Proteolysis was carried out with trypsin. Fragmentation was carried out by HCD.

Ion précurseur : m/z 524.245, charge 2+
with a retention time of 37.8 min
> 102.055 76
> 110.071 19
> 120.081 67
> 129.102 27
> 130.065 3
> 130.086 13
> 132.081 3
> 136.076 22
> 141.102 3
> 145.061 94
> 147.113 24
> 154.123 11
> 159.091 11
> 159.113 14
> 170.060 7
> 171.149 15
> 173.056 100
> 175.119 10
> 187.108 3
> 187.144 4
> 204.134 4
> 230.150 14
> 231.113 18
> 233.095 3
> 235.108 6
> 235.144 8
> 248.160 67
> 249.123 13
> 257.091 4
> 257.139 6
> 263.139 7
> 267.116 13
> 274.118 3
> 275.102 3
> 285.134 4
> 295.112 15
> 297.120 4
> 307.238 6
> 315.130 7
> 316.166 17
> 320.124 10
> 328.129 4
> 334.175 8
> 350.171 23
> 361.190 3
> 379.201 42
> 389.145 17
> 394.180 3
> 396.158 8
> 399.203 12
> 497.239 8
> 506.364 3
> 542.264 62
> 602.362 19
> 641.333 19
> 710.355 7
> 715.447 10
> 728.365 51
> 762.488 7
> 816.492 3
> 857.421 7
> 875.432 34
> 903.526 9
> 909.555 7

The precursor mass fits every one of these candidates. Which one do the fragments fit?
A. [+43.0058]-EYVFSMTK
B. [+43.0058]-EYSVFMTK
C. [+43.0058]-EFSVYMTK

C, peptide [+43.0058]-EFSVYMTK. The number of matched b and y ions is 5 for A, 5 for B and 9 for C.

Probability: 0.90
Ion assignments: 102.055 imm. E, 120.081 imm. F, 129.102 y1-H2O, 130.086 y1-NH3, 136.076 imm. Y, 145.061 a1, 147.113 y1, 159.113 int SV-CO, 173.056 b1, 187.108 int SV, 230.150 y2-H2O, 233.095 int MT, 235.108 int FS, 235.144 int VY-CO, 248.160 y2, 263.139 int VY, 267.116 int YM-CO, 295.112 int YM, 316.166 int FSV-H2O, 320.124 b2, 334.175 int FSV, 350.171 int SVY, 361.190 y3-H2O, 379.201 y3, 389.145 b3-H2O, 394.180 int VYM, 396.158 int YMT, 497.239 int FSVY, 542.264 y4, 641.333 y5, 710.355 y6-H2O, 728.365 y6, 857.421 y7-H2O, 875.432 y7